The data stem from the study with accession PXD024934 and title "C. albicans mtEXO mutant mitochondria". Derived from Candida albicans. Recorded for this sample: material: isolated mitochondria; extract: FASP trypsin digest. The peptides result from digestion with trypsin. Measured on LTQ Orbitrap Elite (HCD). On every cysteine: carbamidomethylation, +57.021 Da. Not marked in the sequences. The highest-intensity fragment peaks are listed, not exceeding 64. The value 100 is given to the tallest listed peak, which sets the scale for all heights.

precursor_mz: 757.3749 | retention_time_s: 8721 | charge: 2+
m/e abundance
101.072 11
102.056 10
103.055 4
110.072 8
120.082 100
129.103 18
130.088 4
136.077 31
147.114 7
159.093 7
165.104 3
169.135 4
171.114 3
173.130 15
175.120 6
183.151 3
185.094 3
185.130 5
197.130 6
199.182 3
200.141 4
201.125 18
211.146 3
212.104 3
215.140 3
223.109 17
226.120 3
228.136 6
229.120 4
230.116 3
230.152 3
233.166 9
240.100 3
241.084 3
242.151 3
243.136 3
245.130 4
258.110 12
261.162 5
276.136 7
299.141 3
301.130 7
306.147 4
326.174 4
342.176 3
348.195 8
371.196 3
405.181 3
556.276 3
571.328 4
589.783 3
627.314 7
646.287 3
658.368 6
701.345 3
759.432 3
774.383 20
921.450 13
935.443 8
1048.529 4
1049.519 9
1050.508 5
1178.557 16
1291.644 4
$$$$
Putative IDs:
- KPNSEAFFQEIFG [99%]
Molecular formula: C71H100N16O21; Calculated mass: 1512.7249 Da; Precursor mass error: +6.8 ppm; Explained intensity: 43%; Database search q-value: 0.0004
Fragment assignments:
101.072  immonium Q
102.056  immonium E
120.082  immonium F
223.109  y2
371.196  int(QEI)
405.181  int(FQE)
556.276  b5
589.783  b10++
627.314  b6
646.287  int(PNSEAF)
774.383  b7
921.450  b8
1049.519  b9
1178.557  b10
1291.644  b11